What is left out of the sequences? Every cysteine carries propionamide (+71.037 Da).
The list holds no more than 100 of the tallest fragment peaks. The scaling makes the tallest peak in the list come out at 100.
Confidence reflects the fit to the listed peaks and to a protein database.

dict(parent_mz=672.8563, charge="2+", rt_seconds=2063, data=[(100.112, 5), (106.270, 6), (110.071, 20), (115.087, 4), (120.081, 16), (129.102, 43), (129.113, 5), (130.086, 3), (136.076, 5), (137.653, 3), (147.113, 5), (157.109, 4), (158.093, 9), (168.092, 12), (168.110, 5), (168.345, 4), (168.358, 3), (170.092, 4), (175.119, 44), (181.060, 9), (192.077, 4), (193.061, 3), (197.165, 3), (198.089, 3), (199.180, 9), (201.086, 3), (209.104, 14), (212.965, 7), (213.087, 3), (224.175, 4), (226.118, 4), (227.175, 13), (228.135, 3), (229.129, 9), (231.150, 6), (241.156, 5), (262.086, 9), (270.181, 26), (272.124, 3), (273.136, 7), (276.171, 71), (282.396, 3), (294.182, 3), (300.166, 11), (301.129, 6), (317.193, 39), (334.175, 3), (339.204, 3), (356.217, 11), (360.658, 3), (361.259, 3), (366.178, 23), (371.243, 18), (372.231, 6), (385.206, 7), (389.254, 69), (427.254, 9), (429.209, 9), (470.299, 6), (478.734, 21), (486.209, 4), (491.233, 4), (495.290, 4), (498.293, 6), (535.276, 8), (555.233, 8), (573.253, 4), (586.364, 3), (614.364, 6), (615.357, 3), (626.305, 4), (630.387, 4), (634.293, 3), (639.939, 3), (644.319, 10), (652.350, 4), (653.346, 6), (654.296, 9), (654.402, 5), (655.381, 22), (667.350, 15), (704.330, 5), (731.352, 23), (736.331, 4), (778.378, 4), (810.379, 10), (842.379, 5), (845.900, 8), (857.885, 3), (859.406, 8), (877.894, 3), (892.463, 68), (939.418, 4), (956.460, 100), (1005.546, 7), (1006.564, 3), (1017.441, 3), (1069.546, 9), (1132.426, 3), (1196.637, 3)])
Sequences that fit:
1. FKIPGAPPASM[Oxidation]GR | 98%
Explained intensity: 52%
Backbone bonds with an ion: 6 of 12
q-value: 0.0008
From protein: Rab GDP dissociation inhibitor beta (GDI2, P50397)
Location: 56-68
Organism: Bos taurus
Measured neutral mass: 1343.698 Da
Residues the ladder does not order: F1-K2, G5-A6, P8-G12
Ion assignments: 120.08: imm(F), 129.11: imm(R), 157.11: y1-H2O, 158.09: y1-NH3, 175.12: y1, 226.12: int(PGA), 276.17: b2, 339.20: int(IPGA), 356.22: b7++, 361.26: a3, 366.18: y7++, 371.24: b3-H2O, 372.23: b3-NH3, 389.25: b3, 478.73: y10++, 535.28: y11++, 614.36: b6, 634.29: y6, 667.35: y7-CH4SO, 731.35: y7, 842.38: y9-NH3, 859.41: y9, 892.46: y10-CH4SO, 956.46: y10, 1005.55: y11-CH4SO, 1069.55: y11

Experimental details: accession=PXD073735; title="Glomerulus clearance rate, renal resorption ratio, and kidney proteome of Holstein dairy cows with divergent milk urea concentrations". The sample comes from Bos taurus. Sample conditions: strain: German Holstein; material: kidney cortex and medulla; medium: total mixed ration, 15% crude protein. Peptides were generated by digestion with trypsin. Which instrument? Q Exactive HF.